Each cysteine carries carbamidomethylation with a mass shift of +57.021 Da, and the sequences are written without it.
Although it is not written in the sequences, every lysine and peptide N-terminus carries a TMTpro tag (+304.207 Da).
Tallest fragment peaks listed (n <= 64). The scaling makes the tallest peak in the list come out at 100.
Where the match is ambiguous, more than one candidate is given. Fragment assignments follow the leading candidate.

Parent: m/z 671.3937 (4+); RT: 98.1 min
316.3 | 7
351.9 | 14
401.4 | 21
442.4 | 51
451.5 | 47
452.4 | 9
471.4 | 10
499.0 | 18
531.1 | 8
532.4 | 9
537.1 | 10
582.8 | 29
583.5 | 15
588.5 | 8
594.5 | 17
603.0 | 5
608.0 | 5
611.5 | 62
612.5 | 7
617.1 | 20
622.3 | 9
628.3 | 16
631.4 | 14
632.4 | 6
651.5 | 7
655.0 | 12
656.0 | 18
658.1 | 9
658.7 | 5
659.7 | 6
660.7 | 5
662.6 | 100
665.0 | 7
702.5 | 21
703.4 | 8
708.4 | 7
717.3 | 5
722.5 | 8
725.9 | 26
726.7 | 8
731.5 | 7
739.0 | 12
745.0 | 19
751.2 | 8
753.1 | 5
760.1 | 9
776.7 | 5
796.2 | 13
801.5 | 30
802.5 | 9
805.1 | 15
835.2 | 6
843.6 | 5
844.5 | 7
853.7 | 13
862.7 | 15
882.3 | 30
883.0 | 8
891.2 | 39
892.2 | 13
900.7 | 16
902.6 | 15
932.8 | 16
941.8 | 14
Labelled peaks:
451.5: y1
442.4: y2++
499.0: y3++
611.5: y6++
776.7: y9++
805.1: y10++
862.7: y11++
891.2: y12++
941.8: y13++
628.3: y13+++
532.4: b2
631.4: b3
702.5: b4
801.5: b5
902.6: b6
617.1: b10++
731.5: b12++
760.1: b13++
900.7: b16++
608.0: b10-H2O++
665.0: b11-H2O++
722.5: b12-H2O++
452.4: y1 iso1
632.4: b3 iso1
703.4: b4 iso1
802.5: b5 iso1
Suggested sequence: QVVAVTGDGTNDGPALKK
Match probability: 99%
Molecular formula: C99[13C]21H203N25[15N]6O36
Monoisotopic mass: 2681.5534 Da
Mass error: -2.9 ppm
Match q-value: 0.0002
Residues the ladder does not order: Q1-V2, N11-D12, P14-A15

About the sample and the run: The sample comes from Homo sapiens. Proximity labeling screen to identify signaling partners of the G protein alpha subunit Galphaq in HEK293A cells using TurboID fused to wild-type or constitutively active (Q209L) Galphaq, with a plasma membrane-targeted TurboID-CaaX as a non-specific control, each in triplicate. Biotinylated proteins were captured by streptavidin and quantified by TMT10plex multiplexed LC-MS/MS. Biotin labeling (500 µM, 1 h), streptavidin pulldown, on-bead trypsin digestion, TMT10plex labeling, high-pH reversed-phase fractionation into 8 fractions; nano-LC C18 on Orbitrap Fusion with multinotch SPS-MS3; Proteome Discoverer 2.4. Conditions of this sample: strain: HEK293A; material: cells; extract: streptavidin pulldown of biotinylated proteins; multiplexed conditions: Galphaq(Q209L)-TurboID, Galphaq(wild type)-TurboID, TurboID-CaaX control. enzyme=trypsin. Which instrument and fragmentation? Orbitrap Fusion and CID. Fragment tolerance: 0.5 m/z.